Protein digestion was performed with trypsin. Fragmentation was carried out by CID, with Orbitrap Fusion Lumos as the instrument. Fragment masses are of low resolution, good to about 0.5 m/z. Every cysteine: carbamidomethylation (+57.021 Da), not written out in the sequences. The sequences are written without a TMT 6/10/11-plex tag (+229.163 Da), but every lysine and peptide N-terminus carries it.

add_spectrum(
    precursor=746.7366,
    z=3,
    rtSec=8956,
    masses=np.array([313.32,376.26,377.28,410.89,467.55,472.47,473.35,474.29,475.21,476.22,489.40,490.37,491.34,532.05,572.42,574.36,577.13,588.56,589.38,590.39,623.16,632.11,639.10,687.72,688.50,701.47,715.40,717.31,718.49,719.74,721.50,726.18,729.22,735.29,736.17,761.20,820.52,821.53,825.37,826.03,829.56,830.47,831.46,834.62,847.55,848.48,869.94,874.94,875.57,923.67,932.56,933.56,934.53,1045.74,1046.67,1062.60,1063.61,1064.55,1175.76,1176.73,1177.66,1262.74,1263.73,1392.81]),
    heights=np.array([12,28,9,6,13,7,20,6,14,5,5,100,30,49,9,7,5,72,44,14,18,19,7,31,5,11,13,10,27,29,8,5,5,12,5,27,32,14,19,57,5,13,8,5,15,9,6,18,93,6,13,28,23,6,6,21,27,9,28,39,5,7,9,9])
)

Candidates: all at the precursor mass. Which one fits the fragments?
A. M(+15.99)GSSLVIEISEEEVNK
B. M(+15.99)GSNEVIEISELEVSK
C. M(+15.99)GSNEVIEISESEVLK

Answer: A (M(+15.99)GSSLVIEISEEEVNK). Matching the b and y ions to the spectrum gives 16 for A, 7 for B and 10 for C.

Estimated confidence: confident, 99%
Peak identities: 490.37 = y2; 588.56 = b9^2; 532.05 = b8^2; 1176.73 = y8; 820.52 = b6; 687.72 = b11-H2O^2; 491.34 = y2 isotope; 376.26 = y1; 933.56 = b7; 1175.76 = b9; 761.20 = b12^2; 1063.61 = y7; 718.49 = y4; 1062.60 = b8; 473.35 = y2-NH3; 632.11 = b10^2; 825.37 = b13^2; 623.16 = b10-H2O^2; 874.94 = b14^2; 847.55 = y5; 821.53 = b6 isotope; 467.55 = b7^2; 830.47 = y5-NH3; 572.42 = y3-NH3; 848.48 = y5 isotope; 1064.55 = y7 isotope; 721.50 = b5; 831.46 = y5-NH3 isotope; 1262.74 = b10; 410.89 = b6^2; 474.29 = y2-NH3 isotope; 829.56 = y5-H2O; 1177.66 = y8 isotope